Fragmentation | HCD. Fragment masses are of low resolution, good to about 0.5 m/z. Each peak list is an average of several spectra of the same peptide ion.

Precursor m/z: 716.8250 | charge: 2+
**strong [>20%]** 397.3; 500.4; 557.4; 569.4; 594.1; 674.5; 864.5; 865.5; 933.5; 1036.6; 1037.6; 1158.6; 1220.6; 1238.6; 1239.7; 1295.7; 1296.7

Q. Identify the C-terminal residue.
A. Lysine, written K.

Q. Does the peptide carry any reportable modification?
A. Yes, the peptide bears oxidation on W3 and carbamidomethylation on C7.

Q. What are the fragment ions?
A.
ion	m/z
y6	557.4
y12	1295.7
y10	1036.6
y8	864.5
y5	500.4
y11	1238.6
b8	933.5
y12 isotope	1296.7
b5	569.4
b3	397.3
y10 isotope	1037.6
y11 isotope	1239.7
b11	1158.6
y8 isotope	865.5

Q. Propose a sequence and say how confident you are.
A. HGW(ox)TAFC(cam)GPAGQK (99%)

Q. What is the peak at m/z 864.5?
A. m/z 864.5 is assigned as y8, that is, the last 8 residues (FCGPAGQK), charge 1+.

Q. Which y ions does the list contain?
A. y5, y6, y8, y10, y11 and y12.

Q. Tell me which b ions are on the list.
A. b3, b5, b8 and b11.